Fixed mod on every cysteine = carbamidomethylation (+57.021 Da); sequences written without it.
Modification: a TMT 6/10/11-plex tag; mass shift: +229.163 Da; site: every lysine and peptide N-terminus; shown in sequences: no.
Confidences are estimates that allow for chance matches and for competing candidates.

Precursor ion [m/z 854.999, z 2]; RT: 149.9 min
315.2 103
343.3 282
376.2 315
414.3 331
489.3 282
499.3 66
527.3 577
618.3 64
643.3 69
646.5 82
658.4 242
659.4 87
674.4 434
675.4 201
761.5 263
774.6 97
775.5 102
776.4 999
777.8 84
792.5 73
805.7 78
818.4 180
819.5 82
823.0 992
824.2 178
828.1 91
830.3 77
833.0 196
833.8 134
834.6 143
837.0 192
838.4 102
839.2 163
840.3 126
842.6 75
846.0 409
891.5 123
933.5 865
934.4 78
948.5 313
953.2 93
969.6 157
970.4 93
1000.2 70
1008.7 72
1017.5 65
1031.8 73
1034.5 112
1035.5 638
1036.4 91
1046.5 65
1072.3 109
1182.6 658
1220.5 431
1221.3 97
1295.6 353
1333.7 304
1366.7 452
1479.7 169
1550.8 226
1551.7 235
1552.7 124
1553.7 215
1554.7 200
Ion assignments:
376.2	y1+ +K
489.3	y2+ +I
618.3	y3+ +E
675.4	y4+ +G
776.4	y5+ +T
891.5	y6+ +D
948.5	y7+ +G
1035.5	y8+ +S
1182.6	y9+ +F
1295.6	y10+ +L
1366.7	y11+ +A
343.3	b1+ +L
414.3	b2+ +A
527.3	b3+ +L
674.4	b4+ +F
761.5	b5+ +S
818.4	b6+ +G
933.5	b7+ +D
1034.5	b8+ +T
1220.5	b10+ +GE
1333.7	b11+ +I
658.4	y4-NH3+
1017.5	y8-H2O+
315.2	a1+
499.3	a3+
846.0	prec-H2O++
659.4	y4-NH3+ isotope
819.5	b6+ isotope
934.4	b7+ isotope
1036.4	y8+ isotope
Peptide candidates:
1. LALFSGDTGEIK (prob. 99%)
Matched intensity: 65%
Bonds covered: 11 of 11
Protein match: RuvB-like 2 (RUVBL2, Q9Y230)
Position in protein: 258-269
Taxon: Homo sapiens
Observed mass: 1707.983 Da
Termini: one end was not made by the enzyme
Order not shown by the fragments: none

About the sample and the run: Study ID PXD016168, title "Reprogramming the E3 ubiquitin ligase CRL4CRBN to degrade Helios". Sampled organism(s): Homo sapiens. Sample details: run type: fraction series; strain: Jurkat; material: cells; health: T-cell acute lymphoblastic leukemia cell line; time: 4 hours; tmt channels: vehicle (DMSO) x3, ALV1 1 µM, ALV2 1 µM; fraction: 4. The digestion used trypsin. Fragmentation by CID; spectra measured on Orbitrap Fusion Lumos. MS2 resolution: low (0.5 m/z tolerance).